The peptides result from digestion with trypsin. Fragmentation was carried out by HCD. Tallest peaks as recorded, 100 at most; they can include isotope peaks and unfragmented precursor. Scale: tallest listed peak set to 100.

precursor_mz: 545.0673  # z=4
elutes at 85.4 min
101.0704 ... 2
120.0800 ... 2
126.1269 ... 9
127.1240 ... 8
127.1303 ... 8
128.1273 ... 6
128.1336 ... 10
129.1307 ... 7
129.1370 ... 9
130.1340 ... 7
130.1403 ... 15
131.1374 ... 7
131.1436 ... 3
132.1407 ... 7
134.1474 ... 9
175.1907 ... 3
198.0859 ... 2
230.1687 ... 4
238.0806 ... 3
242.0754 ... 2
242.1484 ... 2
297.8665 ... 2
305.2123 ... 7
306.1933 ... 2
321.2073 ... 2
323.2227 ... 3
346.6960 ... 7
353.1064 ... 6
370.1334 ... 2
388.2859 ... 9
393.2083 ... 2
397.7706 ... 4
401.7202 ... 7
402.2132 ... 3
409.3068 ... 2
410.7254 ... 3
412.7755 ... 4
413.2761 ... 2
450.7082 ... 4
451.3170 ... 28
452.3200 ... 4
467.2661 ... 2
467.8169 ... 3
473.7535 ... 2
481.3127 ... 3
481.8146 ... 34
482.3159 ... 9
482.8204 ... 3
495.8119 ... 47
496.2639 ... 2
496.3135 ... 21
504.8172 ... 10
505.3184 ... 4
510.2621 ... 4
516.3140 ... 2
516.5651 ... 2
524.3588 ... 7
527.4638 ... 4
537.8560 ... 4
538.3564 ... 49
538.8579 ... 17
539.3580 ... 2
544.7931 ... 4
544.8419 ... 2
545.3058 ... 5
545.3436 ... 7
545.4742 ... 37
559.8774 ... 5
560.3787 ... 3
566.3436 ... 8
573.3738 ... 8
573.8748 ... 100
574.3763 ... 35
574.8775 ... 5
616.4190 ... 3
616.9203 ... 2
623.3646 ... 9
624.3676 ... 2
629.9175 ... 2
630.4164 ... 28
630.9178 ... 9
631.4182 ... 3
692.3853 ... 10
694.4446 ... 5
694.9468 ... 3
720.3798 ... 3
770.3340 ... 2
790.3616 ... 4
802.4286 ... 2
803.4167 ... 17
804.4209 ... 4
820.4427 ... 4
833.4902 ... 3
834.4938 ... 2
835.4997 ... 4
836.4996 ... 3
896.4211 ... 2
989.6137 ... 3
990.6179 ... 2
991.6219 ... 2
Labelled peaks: 101.0704 -> Imm-Q; 126.1269 -> reporter; 127.1240 -> reporter; 127.1303 -> reporter; 128.1273 -> reporter; 128.1336 -> reporter; 129.1307 -> reporter; 129.1370 -> reporter; 130.1340 -> reporter; 130.1403 -> reporter; 131.1374 -> reporter; 131.1436 -> reporter; 132.1407 -> reporter; 134.1474 -> reporter; 242.1484 -> int(IQ); 305.2123 -> tag ion; 346.6960 -> y4-H3PO4++; 397.7706 -> b2++; 410.7254 -> y5-H3PO4++; 450.7082 -> y5-H2O++; 451.3170 -> y1+; 452.3200 -> y1+ iso1; 467.2661 -> y6-H3PO4++; 481.8146 -> b4++; 482.3159 -> b4++ iso1; 482.8204 -> b4++ iso2; 538.3564 -> b5++; 538.8579 -> b5++ iso1; 539.3580 -> b5++ iso2; 566.3436 -> y2+; 573.8748 -> b6++; 574.3763 -> b6++ iso1; 574.8775 -> b6++ iso2; 623.3646 -> y3+; 624.3676 -> y3+ iso1; 630.4164 -> b7++; 630.9178 -> b7++ iso1; 631.4182 -> b7++ iso2; 692.3853 -> y4-H3PO4+; 694.4446 -> b8++; 694.9468 -> b8++ iso1; 790.3616 -> y4+; 820.4427 -> y5-H3PO4+
Ranking:
1. (+304.21)-K(+304.21)GPALAIQS(+79.97)GDK(+304.21) | 0.99
Calculated monoisotopic mass: 2176.2439 Da
Share of listed intensity explained: 63%
Observed mass: 2176.240 Da
Order not shown by the fragments: K1-G2, P3-A4